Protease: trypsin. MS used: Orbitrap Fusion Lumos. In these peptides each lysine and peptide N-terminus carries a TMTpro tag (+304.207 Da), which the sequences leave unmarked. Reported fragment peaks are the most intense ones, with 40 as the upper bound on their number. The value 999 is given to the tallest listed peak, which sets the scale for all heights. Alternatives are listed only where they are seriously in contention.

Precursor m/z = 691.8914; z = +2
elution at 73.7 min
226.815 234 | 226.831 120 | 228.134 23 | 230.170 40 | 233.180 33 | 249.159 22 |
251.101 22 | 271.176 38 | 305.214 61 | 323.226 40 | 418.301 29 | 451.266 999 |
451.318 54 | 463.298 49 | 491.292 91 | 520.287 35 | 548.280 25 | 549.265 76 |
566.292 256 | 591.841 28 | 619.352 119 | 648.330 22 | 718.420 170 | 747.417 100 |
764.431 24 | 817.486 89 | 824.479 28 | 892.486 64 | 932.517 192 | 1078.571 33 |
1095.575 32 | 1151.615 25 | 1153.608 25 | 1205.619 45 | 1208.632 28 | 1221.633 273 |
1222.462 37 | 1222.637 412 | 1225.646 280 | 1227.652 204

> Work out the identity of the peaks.
internal-QV 228.134
y2-NH3+ 271.176
intact tag 305.214
y3+ 451.266
a1+ 463.298
b1+ 491.292
y4-H2O+ 548.280
y4-NH3+ 549.265
y4+ 566.292
b2+ 619.352
y5-NH3+ 648.330
b3+ 718.420
y6+ 764.431
b4+ 817.486
y7+ 892.486
b5+ 932.517
b6+ 1095.575

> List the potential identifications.
WQVVN[Deamidated]YIR
Confidence: very high

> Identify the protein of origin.
Cytochrome c domain-containing protein (Bd1611, Q6MML6), residues 178 to 185.

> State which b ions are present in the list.
b1, b2, b3, b4, b5 and b6.

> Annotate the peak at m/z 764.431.
The peak at m/z 764.431 belongs to y6+, i.e. the last 6 residues (VVNYIR), charge 1+.